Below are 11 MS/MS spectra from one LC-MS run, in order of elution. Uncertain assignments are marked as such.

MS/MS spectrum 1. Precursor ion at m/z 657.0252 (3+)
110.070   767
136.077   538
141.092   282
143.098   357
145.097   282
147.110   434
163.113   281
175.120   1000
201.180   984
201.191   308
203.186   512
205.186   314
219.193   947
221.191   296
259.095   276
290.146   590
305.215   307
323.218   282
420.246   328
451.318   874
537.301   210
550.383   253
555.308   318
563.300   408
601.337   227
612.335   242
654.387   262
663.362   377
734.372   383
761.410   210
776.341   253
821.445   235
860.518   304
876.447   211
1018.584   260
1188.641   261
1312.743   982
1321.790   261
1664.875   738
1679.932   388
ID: [iTRAQ8plex]-EEVK[iTRAQ8plex]VEIEDDR
ID confidence: probable, 90%
Other contenders: none close
Elemental formula: C70[13C]14H141N21[15N]2O30 | Explained intensity: 19%
Peak assignments: 175.120 -> y1 | 259.095 -> y4-NH3 2+ | 290.146 -> y2 | 305.215 -> whole tag | 563.300 -> b2 | 776.341 -> y6 | 1679.932 -> b9

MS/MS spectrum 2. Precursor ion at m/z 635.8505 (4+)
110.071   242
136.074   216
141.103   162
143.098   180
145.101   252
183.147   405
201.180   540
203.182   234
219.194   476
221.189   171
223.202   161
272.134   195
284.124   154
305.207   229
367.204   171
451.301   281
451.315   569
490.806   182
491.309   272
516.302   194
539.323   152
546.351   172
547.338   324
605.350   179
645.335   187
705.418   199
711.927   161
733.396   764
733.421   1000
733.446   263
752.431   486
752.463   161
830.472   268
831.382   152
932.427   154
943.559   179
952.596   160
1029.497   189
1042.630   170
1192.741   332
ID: [iTRAQ8plex]-K[iTRAQ8plex]NEIVFTAPTGEEINNR
ID confidence: probable, 90%
Other contenders: none close
Elemental formula: C97[13C]14H182N30[15N]2O35 | Explained intensity: 19%
Peak assignments: 272.134 -> y2-NH3 | 490.806 -> b3 2+ | 547.338 -> b4 2+ | 645.335 -> y5 | 711.927 -> b7-H2O 2+ | 831.382 -> y7 | 932.427 -> y8 | 952.596 -> a3 | 1029.497 -> y9 | 1192.741 -> b5

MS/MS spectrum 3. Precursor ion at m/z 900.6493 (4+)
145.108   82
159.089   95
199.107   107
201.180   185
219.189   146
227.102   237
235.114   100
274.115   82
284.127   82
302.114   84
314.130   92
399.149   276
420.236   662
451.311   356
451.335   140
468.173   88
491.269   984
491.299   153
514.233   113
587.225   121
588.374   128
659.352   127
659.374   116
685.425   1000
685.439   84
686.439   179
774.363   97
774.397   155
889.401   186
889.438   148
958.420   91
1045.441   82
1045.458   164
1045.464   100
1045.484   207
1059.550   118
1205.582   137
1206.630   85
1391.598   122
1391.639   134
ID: [iTRAQ8plex]-DAPADDSSAAADPESSADWDDFGDSDPHK[iTRAQ8plex]
ID confidence: probable, 90%
Other contenders: none close
Elemental formula: C137[13C]14H219N39[15N]2O61 | Explained intensity: 61%
Peak assignments: 159.089 -> imm(W) | 199.107 -> internal PE-CO | 227.102 -> internal PE | 284.127 -> internal PAD | 302.114 -> internal DW | 420.236 -> b1 | 451.311 -> y1 | 491.269 -> b2 | 588.374 -> y2 | 659.374 -> b4 | 685.425 -> y3 | 774.397 -> b5 | 889.438 -> b6 | 1045.464 -> b8-H2O | 1059.550 -> y7 | 1205.582 -> b10 | 1391.639 -> b12

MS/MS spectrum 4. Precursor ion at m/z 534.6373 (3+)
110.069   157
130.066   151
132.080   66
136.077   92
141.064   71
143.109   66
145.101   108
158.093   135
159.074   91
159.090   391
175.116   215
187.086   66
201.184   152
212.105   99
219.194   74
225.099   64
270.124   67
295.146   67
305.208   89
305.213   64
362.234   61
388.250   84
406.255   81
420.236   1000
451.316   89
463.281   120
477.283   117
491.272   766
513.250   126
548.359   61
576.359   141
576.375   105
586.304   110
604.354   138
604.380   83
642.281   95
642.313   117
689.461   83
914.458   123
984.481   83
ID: [iTRAQ8plex]-TAVLAAANPAWGR
ID confidence: probable, 90%
Other contenders: none close
Elemental formula: C65[13C]7H116N21[15N]O19 | Explained intensity: 21%
Peak assignments: 158.093 -> y1-NH3 | 159.090 -> imm(W) | 175.116 -> y1 | 305.208 -> whole tag | 406.255 -> b1 | 548.359 -> a3 | 576.359 -> b3 | 586.304 -> y5

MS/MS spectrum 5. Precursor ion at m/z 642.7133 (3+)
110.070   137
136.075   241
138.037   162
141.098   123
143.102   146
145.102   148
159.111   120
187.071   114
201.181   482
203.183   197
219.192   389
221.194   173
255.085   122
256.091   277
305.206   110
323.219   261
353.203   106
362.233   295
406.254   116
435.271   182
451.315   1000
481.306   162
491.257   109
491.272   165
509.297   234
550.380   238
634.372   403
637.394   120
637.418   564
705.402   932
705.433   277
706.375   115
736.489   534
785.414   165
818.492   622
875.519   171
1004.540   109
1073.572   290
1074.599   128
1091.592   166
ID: [iTRAQ8plex]-TVEAIGESVVSVK[iTRAQ8plex]
ID confidence: secure, 99%
Other contenders: none close
Elemental formula: C71[13C]14H148N20[15N]2O27 | Explained intensity: 51% | Protein match: Patellin-3 (Ahy_B03g067309, A0A445A6E4) | Organism: Arachis hypogaea
Peak assignments: 187.071 -> internal GE | 406.254 -> b1 | 451.315 -> y1 | 550.380 -> y2 | 634.372 -> b3 | 637.418 -> y3 | 705.402 -> b4 | 736.489 -> y4 | 818.492 -> b5 | 875.519 -> b6 | 1004.540 -> b7 | 1073.572 -> b8-H2O | 1091.592 -> b8

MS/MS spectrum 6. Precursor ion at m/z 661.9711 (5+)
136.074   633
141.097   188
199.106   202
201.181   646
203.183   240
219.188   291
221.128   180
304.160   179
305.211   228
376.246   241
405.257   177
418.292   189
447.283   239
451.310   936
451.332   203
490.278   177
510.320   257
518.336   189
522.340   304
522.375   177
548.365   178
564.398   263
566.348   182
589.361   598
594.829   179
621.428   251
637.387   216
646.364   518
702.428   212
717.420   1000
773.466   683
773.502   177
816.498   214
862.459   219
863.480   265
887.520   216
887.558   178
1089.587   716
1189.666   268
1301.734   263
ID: [iTRAQ8plex]-AAAAGAVAPPPIPGSSVVTFTTMQSAVAK[iTRAQ8plex]
ID confidence: probable, 90%
Other contenders: none close
Elemental formula: C134[13C]14H245N37[15N]2O43S | Explained intensity: 31% | Protein match: Dihydrolipoamide acetyltransferase component of pyruvate dehydrogenase complex (DS421_19g671500, A0A6B9VDK1) | Organism: Arachis hypogaea
Peak assignments: 305.211 -> whole tag | 376.246 -> b1 | 447.283 -> b2 | 451.310 -> y1 | 589.361 -> b4 | 621.428 -> y3 | 717.420 -> b6 | 816.498 -> b7 | 887.520 -> b8

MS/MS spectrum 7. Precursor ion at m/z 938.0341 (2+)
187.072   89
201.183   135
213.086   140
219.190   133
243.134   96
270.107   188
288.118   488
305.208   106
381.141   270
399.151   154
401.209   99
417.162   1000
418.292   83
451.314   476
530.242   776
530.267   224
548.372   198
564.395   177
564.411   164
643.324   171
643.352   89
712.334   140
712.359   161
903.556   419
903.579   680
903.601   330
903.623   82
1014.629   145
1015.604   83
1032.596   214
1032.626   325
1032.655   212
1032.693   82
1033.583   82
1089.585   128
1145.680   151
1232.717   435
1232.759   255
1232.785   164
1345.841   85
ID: [Acetyl]-STGELLSIEPLELK[iTRAQ8plex]
ID confidence: secure, 99%
Other contenders: none close
Elemental formula: C77[13C]7H143N18[15N]O28 | Explained intensity: 58% | Protein match: MSP domain-containing protein (Ahy_A05g024560, A0A444Z8T6) | Organism: Arachis hypogaea
Peak assignments: 187.072 -> internal GE | 213.086 -> b2-H2O | 243.134 -> internal EL | 270.107 -> b3-H2O | 288.118 -> b3 | 399.151 -> b4-H2O | 417.162 -> b4 | 451.314 -> y1 | 530.242 -> b5 | 564.395 -> y2 | 643.324 -> b6 | 712.359 -> b7-H2O | 903.579 -> y5 | 1014.629 -> y6-H2O | 1015.604 -> y6-NH3 | 1032.626 -> y6 | 1232.759 -> y8 | 1345.841 -> y9

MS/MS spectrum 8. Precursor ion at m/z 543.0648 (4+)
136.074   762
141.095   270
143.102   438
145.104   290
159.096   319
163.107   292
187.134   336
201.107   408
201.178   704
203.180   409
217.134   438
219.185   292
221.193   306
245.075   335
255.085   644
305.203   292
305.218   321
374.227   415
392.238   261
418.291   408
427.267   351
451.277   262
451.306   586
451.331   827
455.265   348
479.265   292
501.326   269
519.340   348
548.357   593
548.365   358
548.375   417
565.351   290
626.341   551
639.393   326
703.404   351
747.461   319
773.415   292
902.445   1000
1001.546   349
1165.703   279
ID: [iTRAQ8plex]-LTLDEALLDLESTK[iTRAQ8plex]
ID confidence: probable, 90%
Other contenders: none close
Elemental formula: C82[13C]14H165N21[15N]2O32 | Explained intensity: 12% | Protein match: MalT-like TPR region domain-containing protein (Ahy_A04g019521, A0A445DG49) | Organism: Arachis hypogaea
Peak assignments: 418.291 -> b1 | 501.326 -> b2-H2O | 519.340 -> b2 | 639.393 -> y3 | 703.404 -> y10-NH3 2+ | 747.461 -> b4

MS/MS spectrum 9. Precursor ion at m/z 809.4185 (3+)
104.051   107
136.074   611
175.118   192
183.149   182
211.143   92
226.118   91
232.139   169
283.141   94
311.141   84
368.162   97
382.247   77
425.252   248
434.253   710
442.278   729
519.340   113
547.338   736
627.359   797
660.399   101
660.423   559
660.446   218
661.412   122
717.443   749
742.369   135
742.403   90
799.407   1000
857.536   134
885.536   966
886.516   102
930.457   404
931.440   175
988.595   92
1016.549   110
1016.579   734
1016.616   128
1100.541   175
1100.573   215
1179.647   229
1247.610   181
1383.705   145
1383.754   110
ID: [iTRAQ8plex]-ELIGPAMYFGLMGDGQPIGR
ID confidence: secure, 99%
Other contenders: none close
Elemental formula: C102[13C]7H172N27[15N]O30S2 | Explained intensity: 88% | Protein match: UDP-arabinopyranose mutase (Ahy_A05g024137, A0A445D5H5) | Organism: Arachis hypogaea
Peak assignments: 104.051 -> imm(M) | 136.074 -> imm(Y) | 175.118 -> y1 | 183.149 -> internal PI-CO | 211.143 -> internal PI | 226.118 -> internal QP | 232.139 -> y2 | 283.141 -> internal GQP | 311.141 -> internal YF | 368.162 -> internal YFG | 425.252 -> y4-NH3 | 434.253 -> b1 | 442.278 -> y4 | 519.340 -> a2 | 547.338 -> b2 | 627.359 -> y6 | 660.423 -> b3 | 717.443 -> b4 | 799.407 -> y8 | 857.536 -> a6 | 885.536 -> b6 | 930.457 -> y9 | 931.440 -> y18-H2O 2+ | 1016.579 -> b7 | 1100.541 -> y11 | 1179.647 -> b8 | 1247.610 -> y12 | 1383.705 -> b10

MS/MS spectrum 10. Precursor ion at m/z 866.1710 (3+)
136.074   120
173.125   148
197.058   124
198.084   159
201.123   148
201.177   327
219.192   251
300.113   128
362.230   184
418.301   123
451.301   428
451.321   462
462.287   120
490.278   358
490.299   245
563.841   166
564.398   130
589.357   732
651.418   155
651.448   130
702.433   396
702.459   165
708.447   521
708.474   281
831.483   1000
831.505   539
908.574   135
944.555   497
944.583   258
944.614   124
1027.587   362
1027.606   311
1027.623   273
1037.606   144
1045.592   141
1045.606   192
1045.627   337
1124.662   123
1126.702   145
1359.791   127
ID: [iTRAQ8plex]-GQVLEITVQSLSETVGSLK[iTRAQ8plex]
ID confidence: secure, 99%
Other contenders: none close
Elemental formula: C100[13C]14H198N28[15N]2O37 | Explained intensity: 50%
Peak assignments: 201.123 -> internal TV | 362.230 -> b1 | 451.321 -> y1 | 490.299 -> b2 | 564.398 -> y2 | 589.357 -> b3 | 702.433 -> b4 | 708.447 -> y4 | 831.483 -> b5 | 908.574 -> y6 | 944.583 -> b6 | 1027.606 -> b7-H2O | 1037.606 -> y7 | 1045.592 -> y17-NH3 2+ | 1045.627 -> b7 | 1124.662 -> y8 | 1359.791 -> b10

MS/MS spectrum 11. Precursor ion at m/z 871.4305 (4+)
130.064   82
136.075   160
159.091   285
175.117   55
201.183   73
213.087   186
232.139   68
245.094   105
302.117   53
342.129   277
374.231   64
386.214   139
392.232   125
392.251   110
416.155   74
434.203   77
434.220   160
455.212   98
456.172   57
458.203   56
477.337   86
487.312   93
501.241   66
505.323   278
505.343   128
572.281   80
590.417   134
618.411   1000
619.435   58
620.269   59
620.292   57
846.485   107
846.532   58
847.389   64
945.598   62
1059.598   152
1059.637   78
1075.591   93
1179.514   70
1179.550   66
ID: [iTRAQ8plex]-SLLPM[Oxidation]VNPDEIVFGGWDISNMNLADAMGR
ID confidence: favoured, 75%
Other contenders: [iTRAQ8plex]-SLLPMVNPDEIVFGGWDISNM[Oxidation]NLADAMGR - outside chance, 10%
These differ only in where the modification sits.
Protein match: inositol-3-phosphate synthase (Ahy_A03g011898, A0A444ZX63) | Organism: Arachis hypogaea
Peak assignments (top candidate): 159.091 -> imm(W) | 175.117 -> y1 | 213.087 -> internal PD | 232.139 -> y2 | 245.094 -> internal PM[Oxidation] | 342.129 -> internal PDE | 392.251 -> b1 | 416.155 -> internal GGWD | 434.220 -> y4 | 455.212 -> internal PDEI | 456.172 -> internal NPDE | 458.203 -> internal PM[Oxidation]VN | 477.337 -> a2 | 487.312 -> b2-H2O | 505.323 -> b2 | 590.417 -> a3 | 618.411 -> b3 | 620.292 -> y6 | 847.389 -> y8 | 1075.591 -> b7 | 1179.514 -> y11

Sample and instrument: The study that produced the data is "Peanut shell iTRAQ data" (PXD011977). The sample was sourced from Arachis hypogaea. Experimental condition: run type: fraction series; material: shell; extract: high-pH reversed-phase peptide fraction; itraq channels: mixed treatment conditions. Protease: trypsin. Acquired on TripleTOF 5600.